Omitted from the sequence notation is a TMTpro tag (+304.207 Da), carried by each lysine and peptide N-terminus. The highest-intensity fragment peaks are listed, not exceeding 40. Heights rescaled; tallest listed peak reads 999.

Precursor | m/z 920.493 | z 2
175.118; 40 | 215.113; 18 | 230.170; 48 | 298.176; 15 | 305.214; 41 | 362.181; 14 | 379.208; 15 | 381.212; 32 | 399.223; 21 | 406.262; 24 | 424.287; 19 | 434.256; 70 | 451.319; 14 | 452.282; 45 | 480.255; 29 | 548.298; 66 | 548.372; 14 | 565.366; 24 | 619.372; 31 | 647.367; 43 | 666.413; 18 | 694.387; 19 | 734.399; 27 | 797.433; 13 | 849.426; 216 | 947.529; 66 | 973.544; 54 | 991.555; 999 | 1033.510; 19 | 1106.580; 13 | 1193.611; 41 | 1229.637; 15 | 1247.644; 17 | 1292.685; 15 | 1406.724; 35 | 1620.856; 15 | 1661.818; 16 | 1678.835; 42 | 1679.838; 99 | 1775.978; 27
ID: ENVSDPSLTITFGR
Probability: 0.99
Modifications: only the fixed ones; Explained intensity: 79%; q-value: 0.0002; Observed mass: 1838.971 Da; Order taken from the database: P6-S7, F12-G13
Explained peaks: 175.118: y1, 215.113: y2-NH3, 298.176: int(PSL), 305.214: whole tag, 362.181: y3-NH3, 379.208: y3, 399.223: int(PSLT), 406.262: a1, 434.256: b1, 480.255: y4, 548.298: b2, 619.372: a3, 647.367: b3, 694.387: y6, 734.399: b4, 849.426: b5, 973.544: y9-H2O, 991.555: y9, 1033.510: b7, 1106.580: y10, 1193.611: y11, 1229.637: b9-H2O, 1247.644: b9, 1292.685: y12, 1406.724: y13

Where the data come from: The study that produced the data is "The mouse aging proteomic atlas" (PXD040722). Sample from Mus musculus. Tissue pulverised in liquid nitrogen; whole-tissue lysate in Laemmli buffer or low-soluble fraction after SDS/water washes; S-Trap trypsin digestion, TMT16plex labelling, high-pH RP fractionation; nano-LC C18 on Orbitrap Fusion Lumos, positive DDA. Proteolysis was carried out with trypsin. These spectra were measured on Orbitrap Fusion Lumos.